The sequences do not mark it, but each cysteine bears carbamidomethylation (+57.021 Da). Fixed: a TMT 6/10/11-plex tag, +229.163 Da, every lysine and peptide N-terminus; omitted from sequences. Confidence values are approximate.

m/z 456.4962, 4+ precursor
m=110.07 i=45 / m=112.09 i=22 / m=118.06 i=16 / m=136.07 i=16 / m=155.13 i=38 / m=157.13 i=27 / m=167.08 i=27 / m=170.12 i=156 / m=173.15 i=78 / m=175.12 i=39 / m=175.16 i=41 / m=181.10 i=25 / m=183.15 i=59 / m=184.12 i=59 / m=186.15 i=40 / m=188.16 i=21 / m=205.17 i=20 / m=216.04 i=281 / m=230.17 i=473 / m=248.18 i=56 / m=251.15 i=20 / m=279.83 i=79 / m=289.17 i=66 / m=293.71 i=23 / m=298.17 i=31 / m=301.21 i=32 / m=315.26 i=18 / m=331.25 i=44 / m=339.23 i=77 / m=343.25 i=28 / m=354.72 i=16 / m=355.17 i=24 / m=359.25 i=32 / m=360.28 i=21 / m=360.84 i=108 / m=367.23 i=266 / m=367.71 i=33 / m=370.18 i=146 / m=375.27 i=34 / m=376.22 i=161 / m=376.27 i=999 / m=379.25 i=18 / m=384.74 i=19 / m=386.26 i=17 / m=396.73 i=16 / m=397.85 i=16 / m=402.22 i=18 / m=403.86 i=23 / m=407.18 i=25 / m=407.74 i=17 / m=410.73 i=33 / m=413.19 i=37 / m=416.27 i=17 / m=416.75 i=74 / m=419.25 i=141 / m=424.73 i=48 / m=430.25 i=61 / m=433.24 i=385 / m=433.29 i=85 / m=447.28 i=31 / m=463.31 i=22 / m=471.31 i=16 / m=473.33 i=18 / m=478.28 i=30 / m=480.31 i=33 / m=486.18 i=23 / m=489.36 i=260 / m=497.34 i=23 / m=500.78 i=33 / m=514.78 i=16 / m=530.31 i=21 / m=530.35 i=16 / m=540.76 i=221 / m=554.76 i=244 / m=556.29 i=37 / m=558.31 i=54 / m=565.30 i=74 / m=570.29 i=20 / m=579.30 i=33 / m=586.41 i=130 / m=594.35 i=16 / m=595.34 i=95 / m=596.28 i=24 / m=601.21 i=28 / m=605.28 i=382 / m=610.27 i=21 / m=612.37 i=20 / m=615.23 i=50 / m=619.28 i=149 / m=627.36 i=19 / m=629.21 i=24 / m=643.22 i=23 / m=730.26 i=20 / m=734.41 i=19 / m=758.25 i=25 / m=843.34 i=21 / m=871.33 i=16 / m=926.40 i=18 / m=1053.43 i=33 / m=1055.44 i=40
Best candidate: HIDRNY[Phospho]EPLK, probability 0.99
PTMs: phosphorylation on Y6 | Molecular formula: C73[13C]8H130N19[15N]2O24P | Intensity explained: 58% | Cleavages seen: 9 of 9 | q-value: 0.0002 | Source protein: Epidermal growth factor receptor kinase substrate 8 (EPS8, Q12929)
Peak identities: 376.27 = y1, 489.36 = y2, 586.41 = y3, 293.71 = y3²⁺, 367.23 = b1, 184.12 = b1²⁺, 480.31 = b2, 595.34 = b3, 298.17 = b3²⁺, 376.22 = b4²⁺, 251.15 = b4³⁺, 433.24 = b5²⁺, 289.17 = b5³⁺, 554.76 = b6²⁺, 370.18 = b6³⁺, 619.28 = b7²⁺, 413.19 = b7³⁺, 359.25 = y1-NH3, 734.41 = b4-NH3, 367.71 = b4-NH3²⁺, 424.73 = b5-NH3²⁺, 610.27 = b7-H2O²⁺, 339.23 = a1, 629.21 = int(DRNY[Phospho]), 643.22 = int(RNY[Phospho]E), 110.07 = imm H, 112.09 = imm R-NH3, 136.07 = imm Y, 216.04 = imm Y(ph), 230.17 = whole tag

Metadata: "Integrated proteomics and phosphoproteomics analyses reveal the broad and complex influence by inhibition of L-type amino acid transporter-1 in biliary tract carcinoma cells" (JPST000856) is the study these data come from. Sample organism: Homo sapiens. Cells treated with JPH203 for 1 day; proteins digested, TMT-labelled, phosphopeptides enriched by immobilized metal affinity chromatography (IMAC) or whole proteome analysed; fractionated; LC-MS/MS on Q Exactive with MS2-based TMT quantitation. Sample details: strain: HuCCT1; material: biliary tract cancer cells; extract: IMAC phosphopeptide enrichment. Enzyme: trypsin. Data were collected on Q Exactive.